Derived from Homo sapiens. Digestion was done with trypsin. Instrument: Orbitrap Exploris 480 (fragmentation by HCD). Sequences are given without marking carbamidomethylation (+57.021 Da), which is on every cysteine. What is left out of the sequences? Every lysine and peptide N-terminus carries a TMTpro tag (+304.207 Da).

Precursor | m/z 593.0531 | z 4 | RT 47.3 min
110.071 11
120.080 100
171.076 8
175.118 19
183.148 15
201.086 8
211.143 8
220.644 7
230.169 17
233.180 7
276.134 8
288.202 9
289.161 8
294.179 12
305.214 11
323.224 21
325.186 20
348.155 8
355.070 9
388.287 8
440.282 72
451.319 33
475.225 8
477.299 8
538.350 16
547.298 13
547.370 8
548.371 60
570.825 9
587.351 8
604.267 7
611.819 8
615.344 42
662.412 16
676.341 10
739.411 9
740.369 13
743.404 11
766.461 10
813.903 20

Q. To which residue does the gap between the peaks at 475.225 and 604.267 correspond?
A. The spacing of 129.042 matches glutamate (E), whose residue mass is 129.043.

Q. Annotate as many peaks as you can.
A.
- 175.118: y1 +R
- 289.161: y2 +N
- 475.225: y4 +GE
- 604.267: y5 +E
- 547.298: y7++ +GK
- 611.819: y8++ +E
- 676.341: y9++ +E
- 740.369: y10++ +Q
- 813.903: y11++ +F
- 615.344: b2 +YF
- 743.404: b3 +Q
- 440.282: a1
- 587.351: a2
- 276.134: int FQ
- 120.080: immonium F
- 305.214: cleaved tag

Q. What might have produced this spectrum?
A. YFQFQEEGKEGENR
Posterior probability: 99%

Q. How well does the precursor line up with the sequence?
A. Calculation gives m/z 593.0559, hence an error of -4.7 ppm.

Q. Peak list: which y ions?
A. y1, y2, y4, y5, y7, y8, y9, y10 and y11.

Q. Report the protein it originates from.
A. Actin-related protein 2/3 complex subunit 2 (ARPC2, O15144), residues 128 to 141.

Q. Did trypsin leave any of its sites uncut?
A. Yes, 1; the enzyme did not cut after K9.